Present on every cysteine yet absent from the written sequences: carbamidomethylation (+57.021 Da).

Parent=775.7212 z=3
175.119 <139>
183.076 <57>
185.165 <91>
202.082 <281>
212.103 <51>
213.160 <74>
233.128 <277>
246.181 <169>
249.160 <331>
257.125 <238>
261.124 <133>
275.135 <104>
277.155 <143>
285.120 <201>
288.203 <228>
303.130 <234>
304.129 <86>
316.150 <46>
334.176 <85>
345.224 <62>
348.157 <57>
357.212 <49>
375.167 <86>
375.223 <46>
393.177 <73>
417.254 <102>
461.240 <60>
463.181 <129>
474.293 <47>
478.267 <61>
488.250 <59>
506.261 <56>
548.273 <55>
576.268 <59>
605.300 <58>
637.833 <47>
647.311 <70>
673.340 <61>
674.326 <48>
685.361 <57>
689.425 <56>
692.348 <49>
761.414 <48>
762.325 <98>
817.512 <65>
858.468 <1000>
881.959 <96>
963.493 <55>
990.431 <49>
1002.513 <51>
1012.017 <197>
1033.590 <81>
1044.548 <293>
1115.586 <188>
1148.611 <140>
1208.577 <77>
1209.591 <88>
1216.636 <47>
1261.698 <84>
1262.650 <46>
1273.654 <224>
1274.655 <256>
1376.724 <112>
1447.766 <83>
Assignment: SGGTPYSDLADIDTDKSKVEVK - almost certain
Modified residues: none; Molecular formula: C99H161N25O39; Explained intensity: 31%; Bonds covered: 14 of 21; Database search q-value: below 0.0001; Observed mass: 2324.142 Da; Order not shown by the fragments: S1-G3, S7-L9, T14-D15, S17-K18, V21-K22
Peak labels: b3 (202.082) | y2 (246.181) | a4 (275.135) | b4-H2O (285.120) | b4 (303.130) | SDL internal (316.150) | PYS internal (348.157) | y3-H2O (357.212) | y3 (375.223) | PYSD internal (463.181) | y4 (474.293) | PYSDL internal (576.268) | y6 (689.425) | y7 (817.512) | y16++ (881.959) | y17++ (963.493) | y18++ (1012.017) | y9 (1033.590) | y10 (1148.611) | y11 (1261.698) | y12 (1376.724) | y13 (1447.766)

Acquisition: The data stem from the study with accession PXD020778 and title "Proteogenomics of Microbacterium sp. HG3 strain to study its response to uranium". The sample was obtained from Microbacterium sp. Conditions of this sample: strain: HG3. The protein sample was treated with trypsin for digestion. The mass spectrometer used for acquisition was Q Exactive HF.